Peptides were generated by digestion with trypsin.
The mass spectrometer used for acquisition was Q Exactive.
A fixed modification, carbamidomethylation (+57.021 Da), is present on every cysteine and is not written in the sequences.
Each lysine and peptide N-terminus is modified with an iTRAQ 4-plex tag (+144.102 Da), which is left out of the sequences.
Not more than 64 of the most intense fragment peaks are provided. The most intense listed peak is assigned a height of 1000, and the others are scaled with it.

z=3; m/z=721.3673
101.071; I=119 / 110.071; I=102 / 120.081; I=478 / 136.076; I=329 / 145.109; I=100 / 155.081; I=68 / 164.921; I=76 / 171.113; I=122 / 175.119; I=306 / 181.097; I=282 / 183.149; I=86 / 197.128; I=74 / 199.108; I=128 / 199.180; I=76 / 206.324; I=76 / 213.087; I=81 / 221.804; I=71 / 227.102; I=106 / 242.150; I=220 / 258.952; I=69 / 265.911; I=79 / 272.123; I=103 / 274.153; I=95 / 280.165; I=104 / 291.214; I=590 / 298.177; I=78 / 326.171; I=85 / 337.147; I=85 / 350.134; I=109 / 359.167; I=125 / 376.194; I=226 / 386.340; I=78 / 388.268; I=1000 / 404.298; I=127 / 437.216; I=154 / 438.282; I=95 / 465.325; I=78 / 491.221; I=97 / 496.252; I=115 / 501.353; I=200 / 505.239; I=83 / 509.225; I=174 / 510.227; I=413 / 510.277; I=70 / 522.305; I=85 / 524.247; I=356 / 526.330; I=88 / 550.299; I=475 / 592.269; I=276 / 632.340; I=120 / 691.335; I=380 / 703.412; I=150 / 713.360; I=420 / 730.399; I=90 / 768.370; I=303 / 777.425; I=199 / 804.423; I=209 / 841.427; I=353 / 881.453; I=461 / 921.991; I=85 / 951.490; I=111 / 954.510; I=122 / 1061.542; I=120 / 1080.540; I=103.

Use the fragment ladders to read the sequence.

Taking the precursor at m/z 721.3673 with its charge of 3+, we get a neutral mass of 2161.080 Da.

Stepping through the y ions from the C-terminus, beginning from water plus a proton (19.018):
y1 175.119: +156.101 = R
y3 376.194: +201.075 = a gap that could be N + S
y4 491.221: +115.027 = D
y5 592.269: +101.048 = T
y6 691.335: +99.066 = V
y7 804.423: +113.088 = L/I
y8 951.490: +147.067 = F
y9 1080.540: +129.050 = E
Taking the last y ion from MH+ leaves 1081.55 = a gap that this step does not resolve

b fragments, read from the N-terminus, starting with one proton (1.007):
b1 274.153: +273.146 = E with the terminal +144.10
b2 437.216: +163.063 = Y
b3 550.299: +113.083 = L/I
b4 713.360: +163.061 = Y
b5 841.427: +128.067 = Q
b6 954.510: +113.083 = L/I

Given the precursor mass, the b ion at 954.510 and the y ion at 1080.540 break bonds that are 128.04 apart: Q

Partial sequence: EYLYQLQEFLVTD[gap 201.075]R. L is written for L/I.

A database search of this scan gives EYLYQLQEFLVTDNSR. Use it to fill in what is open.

Gap 201.075 -> NS (201.075)
Its calculated mass is 2161.081 Da, and the precursor gives 2161.080.

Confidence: 0.99
Identified fragments:
m/z 175.119: y1
m/z 376.194: y3
m/z 491.221: y4
m/z 592.269: y5
m/z 691.335: y6
m/z 804.423: y7
m/z 951.490: y8
m/z 1080.540: y9
m/z 274.153: b1
m/z 437.216: b2
m/z 550.299: b3
m/z 713.360: b4
m/z 841.427: b5
m/z 954.510: b6
m/z 359.167: y3-NH3
m/z 522.305: a3
m/z 101.071: imm. Q
m/z 120.081: imm. F
m/z 136.076: imm. Y
m/z 145.109: intact tag